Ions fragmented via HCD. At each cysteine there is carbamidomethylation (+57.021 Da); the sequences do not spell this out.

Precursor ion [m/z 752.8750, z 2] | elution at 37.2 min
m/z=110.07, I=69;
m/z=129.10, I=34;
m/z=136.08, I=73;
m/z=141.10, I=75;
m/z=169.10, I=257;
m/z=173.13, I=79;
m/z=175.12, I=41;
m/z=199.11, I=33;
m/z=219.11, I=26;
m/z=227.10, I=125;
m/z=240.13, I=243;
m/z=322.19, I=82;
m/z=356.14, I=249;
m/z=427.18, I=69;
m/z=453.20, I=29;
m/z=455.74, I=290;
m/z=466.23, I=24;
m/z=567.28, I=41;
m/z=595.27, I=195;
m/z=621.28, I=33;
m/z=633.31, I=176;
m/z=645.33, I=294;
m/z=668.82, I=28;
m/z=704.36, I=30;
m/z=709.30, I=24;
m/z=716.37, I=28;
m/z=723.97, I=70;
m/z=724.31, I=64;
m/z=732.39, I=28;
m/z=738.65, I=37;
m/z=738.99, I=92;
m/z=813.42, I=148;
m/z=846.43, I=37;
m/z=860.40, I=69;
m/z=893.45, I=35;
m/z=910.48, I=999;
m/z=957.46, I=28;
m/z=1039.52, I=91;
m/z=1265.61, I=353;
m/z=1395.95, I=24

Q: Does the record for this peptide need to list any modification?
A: None.

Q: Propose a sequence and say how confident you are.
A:
1) PAAPEEPPAPPEFR (99%)

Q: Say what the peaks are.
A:
a2: 141.10
b2: 169.10
y1: 175.12
internal PE-CO: 199.11
internal PE: 227.10
b3: 240.13
y2: 322.19
internal PEE: 356.14
internal APEE: 427.18
internal PEEP: 453.20
y8++: 455.74
b5: 466.23
a6: 567.28
b6: 595.27
internal PEEPPA: 621.28
y11++: 633.31
y5: 645.33
y12++: 668.82
y6: 716.37
y7: 813.42
b9: 860.40
y8-NH3: 893.45
y8: 910.48
b10: 957.46
y9: 1039.52
y11: 1265.61

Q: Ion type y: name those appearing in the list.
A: y1, y2, y5, y6, y7, y8, y9, y11 and y12.